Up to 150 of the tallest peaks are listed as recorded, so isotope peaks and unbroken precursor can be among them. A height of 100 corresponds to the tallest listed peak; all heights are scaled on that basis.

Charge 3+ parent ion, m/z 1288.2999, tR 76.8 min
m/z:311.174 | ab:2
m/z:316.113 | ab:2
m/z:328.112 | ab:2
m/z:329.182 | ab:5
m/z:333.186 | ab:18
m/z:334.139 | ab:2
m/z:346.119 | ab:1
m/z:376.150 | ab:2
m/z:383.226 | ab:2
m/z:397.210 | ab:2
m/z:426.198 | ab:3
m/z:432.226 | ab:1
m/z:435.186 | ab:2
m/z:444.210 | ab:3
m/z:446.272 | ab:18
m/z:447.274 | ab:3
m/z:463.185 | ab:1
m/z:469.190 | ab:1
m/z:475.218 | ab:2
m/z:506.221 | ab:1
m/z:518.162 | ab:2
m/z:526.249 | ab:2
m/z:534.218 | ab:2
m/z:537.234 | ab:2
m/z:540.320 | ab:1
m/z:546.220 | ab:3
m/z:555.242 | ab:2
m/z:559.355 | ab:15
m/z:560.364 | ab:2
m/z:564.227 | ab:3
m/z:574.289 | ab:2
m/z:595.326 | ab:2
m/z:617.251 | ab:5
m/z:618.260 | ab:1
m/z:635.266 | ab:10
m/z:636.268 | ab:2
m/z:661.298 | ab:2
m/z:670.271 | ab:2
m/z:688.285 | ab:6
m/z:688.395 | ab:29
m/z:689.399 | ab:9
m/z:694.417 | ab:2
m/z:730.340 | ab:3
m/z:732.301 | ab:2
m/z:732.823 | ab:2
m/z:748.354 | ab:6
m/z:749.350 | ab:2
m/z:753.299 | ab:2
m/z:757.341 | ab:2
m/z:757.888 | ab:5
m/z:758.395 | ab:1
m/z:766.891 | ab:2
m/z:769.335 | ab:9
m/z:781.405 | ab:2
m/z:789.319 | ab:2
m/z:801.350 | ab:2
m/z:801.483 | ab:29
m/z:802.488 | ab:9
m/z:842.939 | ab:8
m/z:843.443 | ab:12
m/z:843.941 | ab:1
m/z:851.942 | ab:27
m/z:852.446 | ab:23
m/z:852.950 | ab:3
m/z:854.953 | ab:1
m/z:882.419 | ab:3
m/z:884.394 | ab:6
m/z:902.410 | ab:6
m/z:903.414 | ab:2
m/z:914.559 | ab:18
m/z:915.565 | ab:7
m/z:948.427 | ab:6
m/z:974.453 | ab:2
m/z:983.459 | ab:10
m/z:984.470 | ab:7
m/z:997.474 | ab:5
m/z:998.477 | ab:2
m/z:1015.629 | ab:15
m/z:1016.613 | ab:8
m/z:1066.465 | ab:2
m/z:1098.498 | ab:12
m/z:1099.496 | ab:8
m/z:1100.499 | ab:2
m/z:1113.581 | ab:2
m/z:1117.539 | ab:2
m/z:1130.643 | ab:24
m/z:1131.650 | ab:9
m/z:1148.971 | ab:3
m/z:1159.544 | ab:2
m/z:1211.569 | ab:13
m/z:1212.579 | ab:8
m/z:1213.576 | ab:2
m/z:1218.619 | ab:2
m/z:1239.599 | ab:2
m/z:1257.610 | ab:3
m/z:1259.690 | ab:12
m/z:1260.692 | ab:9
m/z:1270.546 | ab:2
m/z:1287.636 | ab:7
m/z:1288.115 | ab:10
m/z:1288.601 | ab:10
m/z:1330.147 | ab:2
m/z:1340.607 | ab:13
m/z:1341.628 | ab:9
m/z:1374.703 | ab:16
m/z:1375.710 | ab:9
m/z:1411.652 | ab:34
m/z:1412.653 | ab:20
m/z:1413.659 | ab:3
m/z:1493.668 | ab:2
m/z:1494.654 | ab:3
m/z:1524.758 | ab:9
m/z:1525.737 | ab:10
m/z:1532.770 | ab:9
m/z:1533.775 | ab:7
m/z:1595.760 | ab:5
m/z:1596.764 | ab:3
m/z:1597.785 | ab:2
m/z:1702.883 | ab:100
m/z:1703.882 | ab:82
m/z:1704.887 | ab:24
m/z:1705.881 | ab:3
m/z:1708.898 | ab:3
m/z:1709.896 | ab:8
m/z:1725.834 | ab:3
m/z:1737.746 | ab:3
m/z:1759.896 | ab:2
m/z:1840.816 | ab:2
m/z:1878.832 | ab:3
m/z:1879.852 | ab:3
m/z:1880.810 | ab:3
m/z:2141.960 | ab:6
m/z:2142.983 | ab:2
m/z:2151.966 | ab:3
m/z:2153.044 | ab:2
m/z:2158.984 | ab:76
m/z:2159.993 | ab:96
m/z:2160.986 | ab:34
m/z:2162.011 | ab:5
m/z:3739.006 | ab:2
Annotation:
m/z 397.210: y3 +SYK
m/z 526.249: y4 +E
m/z 769.335: y6 +NE
m/z 882.419: y7 +L
m/z 983.459: y8 +T
m/z 1098.498: y9 +D
m/z 1211.569: y10 +L
m/z 1340.607: y11 +E
m/z 1411.652: y12 +A
m/z 1524.758: y13 +I
m/z 1595.760: y14 +A
m/z 2158.984: y19
m/z 2141.960: y19-NH3
m/z 1374.703: b25-NH3^2
m/z 316.113: int DEA
m/z 329.182: int EKA
m/z 334.139: int AFD
m/z 435.186: int TAFD
m/z 444.210: int DTLN
m/z 984.470: y8 M+1
m/z 1099.496: y9 M+1
m/z 1100.499: y9 M+2
m/z 1212.579: y10 M+1
m/z 1213.576: y10 M+2
m/z 1412.653: y12 M+1
m/z 1413.659: y12 M+2
m/z 1596.764: y14 M+1
m/z 2159.993: y19 M+1
m/z 2160.986: y19 M+2
ID: YEILNSPEKAC(cam)SLAKTAFDEAIAELDTLNEESYK (good, 90%)
Formula: C169H264N40O61S
Monoisotopic mass: 3861.8506 Da
Backbone bonds with an ion: 12 of 33
Taxon: Homo sapiens
Measured neutral mass: 3861.878 Da

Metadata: The origin of the sample is Homo sapiens. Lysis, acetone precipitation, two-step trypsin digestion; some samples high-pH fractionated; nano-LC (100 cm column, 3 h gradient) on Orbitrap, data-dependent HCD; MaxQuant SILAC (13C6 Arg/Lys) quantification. Conditions of this sample: strain: HCA2-hTert; material: primary fibroblasts; genotype: ATG7 knockout; treatment: heavy SILAC labeling (13C6 Arg, 13C6 Lys); time: 2 days of labeling; medium: SILAC MEM with 15% dialyzed FBS; setting: confluent quiescent culture. For these spectra the fragmentation method was HCD.